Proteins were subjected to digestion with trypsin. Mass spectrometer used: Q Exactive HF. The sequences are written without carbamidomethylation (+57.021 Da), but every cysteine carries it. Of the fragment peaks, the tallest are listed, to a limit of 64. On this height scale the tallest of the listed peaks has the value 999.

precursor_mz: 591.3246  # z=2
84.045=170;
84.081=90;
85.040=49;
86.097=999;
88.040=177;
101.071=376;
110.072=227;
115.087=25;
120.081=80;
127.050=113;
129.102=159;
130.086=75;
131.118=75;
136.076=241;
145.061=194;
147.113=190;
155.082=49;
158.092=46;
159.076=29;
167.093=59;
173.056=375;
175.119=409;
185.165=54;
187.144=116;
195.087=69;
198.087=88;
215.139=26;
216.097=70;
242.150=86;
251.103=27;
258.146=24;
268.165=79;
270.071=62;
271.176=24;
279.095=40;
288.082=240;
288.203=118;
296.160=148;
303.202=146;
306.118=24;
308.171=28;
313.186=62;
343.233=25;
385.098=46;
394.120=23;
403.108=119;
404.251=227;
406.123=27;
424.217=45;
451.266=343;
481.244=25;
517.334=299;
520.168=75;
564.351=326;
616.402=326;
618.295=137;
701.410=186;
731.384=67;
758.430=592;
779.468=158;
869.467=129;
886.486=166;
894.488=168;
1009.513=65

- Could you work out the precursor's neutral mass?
  1180.635 Da, which is the difference m/z − 1.00728 multiplied by 2.

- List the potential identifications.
  1) [-17.0265]-QALQGHLYIR (confidence 99%)

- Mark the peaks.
  175.119 → y1
288.203 → y2
451.266 → y3
564.351 → y4
701.410 → y5
758.430 → y6
886.486 → y7
296.160 → b3
424.217 → b4
481.244 → b5
618.295 → b6
731.384 → b7
158.092 → y1-NH3
271.176 → y2-NH3
869.467 → y7-NH3
84.045 → a1
155.082 → a2
268.165 → a3
167.093 → int GH-CO
195.087 → int GH
242.150 → int LQ
308.171 → int GHL
313.186 → int ALQ
86.097 → imm L/I
101.071 → imm Q
110.072 → imm H
136.076 → imm Y
Apparently also in the isolation window: DGDDYVLTGVK (2+), giving y1 147.113, b2 173.056, b3 288.082, y3 303.202, b4 403.108, y4 404.251, y5 517.334, y6 616.402, y7 779.468, y8 894.488, y9 1009.513